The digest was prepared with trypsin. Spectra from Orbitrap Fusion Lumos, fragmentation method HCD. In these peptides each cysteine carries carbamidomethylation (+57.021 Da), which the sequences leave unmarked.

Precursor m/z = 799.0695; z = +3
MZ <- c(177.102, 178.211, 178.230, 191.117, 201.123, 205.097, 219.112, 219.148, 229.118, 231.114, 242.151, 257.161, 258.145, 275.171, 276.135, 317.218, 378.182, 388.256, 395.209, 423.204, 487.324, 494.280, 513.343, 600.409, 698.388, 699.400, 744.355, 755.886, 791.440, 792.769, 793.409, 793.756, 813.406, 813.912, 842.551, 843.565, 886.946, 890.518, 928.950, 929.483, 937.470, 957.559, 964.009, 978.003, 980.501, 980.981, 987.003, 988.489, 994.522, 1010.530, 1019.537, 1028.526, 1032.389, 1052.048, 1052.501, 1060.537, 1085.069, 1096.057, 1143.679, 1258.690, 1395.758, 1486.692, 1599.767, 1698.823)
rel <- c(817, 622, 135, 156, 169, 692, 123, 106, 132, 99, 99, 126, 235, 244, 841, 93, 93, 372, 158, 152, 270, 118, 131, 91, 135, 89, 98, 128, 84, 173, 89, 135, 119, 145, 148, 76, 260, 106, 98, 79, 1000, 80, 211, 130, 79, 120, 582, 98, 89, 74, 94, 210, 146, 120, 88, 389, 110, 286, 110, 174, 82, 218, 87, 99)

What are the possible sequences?
GFAFVTFDDHDSVDK[+114.0429]IVIQK - 0.99

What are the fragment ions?
937.470 (y15++), 276.135 (b3+), 177.102 (a2+), 205.097 (b2+), 987.003 (y16++), 1060.537 (y17++), 388.256 (y3+), 1096.057 (y18++), 487.324 (y4+), 886.946 (y14++), 275.171 (y2+), 258.145 (y2-NH3+), 1258.690 (y10+), 201.123 (int(VT)), 395.209 (a4+), 191.117 (int(FA-CO)), 423.204 (b4+), 842.551 (y6+), 813.912 (y13++ isotope), 698.388 (y11++), 978.003 (y16-H2O++), 755.886 (y12++), 257.161 (y2-H2O+), 219.112 (int(FA)), 813.406 (y13++), 1143.679 (y9+), 242.151 (int(IQ)), 928.950 (y15-NH3++), 600.409 (y5+), 1052.501 (b18-NH3++), 1395.758 (y11+)